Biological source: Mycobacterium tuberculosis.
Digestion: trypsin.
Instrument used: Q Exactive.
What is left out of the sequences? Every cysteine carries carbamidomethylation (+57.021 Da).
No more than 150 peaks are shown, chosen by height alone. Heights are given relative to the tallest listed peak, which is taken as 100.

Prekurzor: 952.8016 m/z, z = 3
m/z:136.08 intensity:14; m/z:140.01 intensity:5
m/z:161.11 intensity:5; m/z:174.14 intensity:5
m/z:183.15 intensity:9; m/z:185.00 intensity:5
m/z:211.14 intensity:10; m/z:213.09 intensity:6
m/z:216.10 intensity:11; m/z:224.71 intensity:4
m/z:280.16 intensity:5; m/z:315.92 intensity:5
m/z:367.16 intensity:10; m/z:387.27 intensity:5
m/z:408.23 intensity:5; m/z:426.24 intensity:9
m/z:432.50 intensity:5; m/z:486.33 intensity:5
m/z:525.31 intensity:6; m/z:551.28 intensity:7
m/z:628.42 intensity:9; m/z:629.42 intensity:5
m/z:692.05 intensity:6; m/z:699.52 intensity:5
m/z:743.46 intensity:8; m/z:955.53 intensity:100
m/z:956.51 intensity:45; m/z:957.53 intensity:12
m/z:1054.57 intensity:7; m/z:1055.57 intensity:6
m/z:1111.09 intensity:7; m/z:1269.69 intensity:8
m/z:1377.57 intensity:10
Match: GSSTEDPGPDLASYPLSQVPDDAAVLVR
Assignment confidence: 0.90
Modifications: none
Formula: C123H194N32O46
Explained intensity: 66%
From protein: Putative isocitrate lyase subunit A (aceAa, O07718)
Position in protein: 114-141
Species: Mycobacterium tuberculosis
Observed mass: 2855.383 Da
Residues whose order the peaks leave open: G1-Y14, P15-L16, S17-Q18, P20-D21, L26-R28
Marked peaks: 955.53 -> y9, 136.08 -> imm Y, 216.10 -> internal SQ, 1377.57 -> b14, 367.16 -> internal DPGP, 211.14 -> internal PL, 426.24 -> internal PLSQ, 628.42 -> y6, 183.15 -> internal PL-CO, 1269.69 -> y12, 743.46 -> y7, 551.28 -> internal PGPDLA, 1054.57 -> y10, 213.09 -> internal DP, 525.31 -> internal PLSQV, 486.33 -> y4, 629.42 -> y6 isotope, 387.27 -> y3